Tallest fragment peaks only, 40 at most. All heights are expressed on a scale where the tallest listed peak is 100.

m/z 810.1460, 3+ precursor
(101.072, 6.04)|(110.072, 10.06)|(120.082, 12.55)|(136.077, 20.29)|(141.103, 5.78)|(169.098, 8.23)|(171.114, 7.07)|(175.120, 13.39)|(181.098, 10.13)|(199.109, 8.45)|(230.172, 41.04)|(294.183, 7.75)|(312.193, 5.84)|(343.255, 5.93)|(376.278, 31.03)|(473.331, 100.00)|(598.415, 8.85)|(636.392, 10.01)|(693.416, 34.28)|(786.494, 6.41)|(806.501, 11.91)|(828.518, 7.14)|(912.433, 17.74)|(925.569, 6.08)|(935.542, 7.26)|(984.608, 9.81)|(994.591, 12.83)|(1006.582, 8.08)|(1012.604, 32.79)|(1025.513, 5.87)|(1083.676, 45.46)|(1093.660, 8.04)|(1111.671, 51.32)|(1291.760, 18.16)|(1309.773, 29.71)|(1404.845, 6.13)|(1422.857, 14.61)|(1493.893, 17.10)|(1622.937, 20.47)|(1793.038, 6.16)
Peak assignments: 473.331 y2 | 1111.671 b8 | 1083.676 a8 | 230.172 whole tag | 693.416 y4 | 1012.604 b7 | 376.278 y1 | 1309.773 b10 | 1622.937 b13 | 136.077 immonium Y | 1291.760 b10-H2O | 1493.893 b12 | 1422.857 b11 | 994.591 b7-H2O | 806.501 y5 | 181.098 int(PT-H2O) | 636.392 y3 | 984.608 a7 | 199.109 int(PT) | 1006.582 y7 | 1093.660 b8-H2O | 294.183 int(PTL-H2O) | 935.542 y6 | 828.518 b5 | 171.114 int(LG) | 1793.038 b15 | 1404.845 b11-H2O | 925.569 b6 | 312.193 int(PTL)
Possible sequences:
- [TMT6plex]-RLESLPSVPTLAELGYPK[TMT6plex] | 0.99
Modifications: a TMT 6/10/11-plex tag on the N-terminus and a TMT 6/10/11-plex tag on K18
Molecular formula: C106[13C]8H188N24[15N]2O31
Precursor mass error: +0.8 ppm
Intensity explained: 85%
Backbone bonds with an ion: 12 of 17
Neutral mass: 2427.416 Da
Residues whose order the peaks leave open: R1-L5, P9-T10

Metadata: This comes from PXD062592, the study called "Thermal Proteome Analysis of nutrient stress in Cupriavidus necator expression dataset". The sample is from Cupriavidus necator H16. Peptides were generated by digestion with trypsin. Tandem mass spectra were obtained on Q Exactive. Processing: isotope clusters collapsed and converted to charge 1; other peaks left as measured.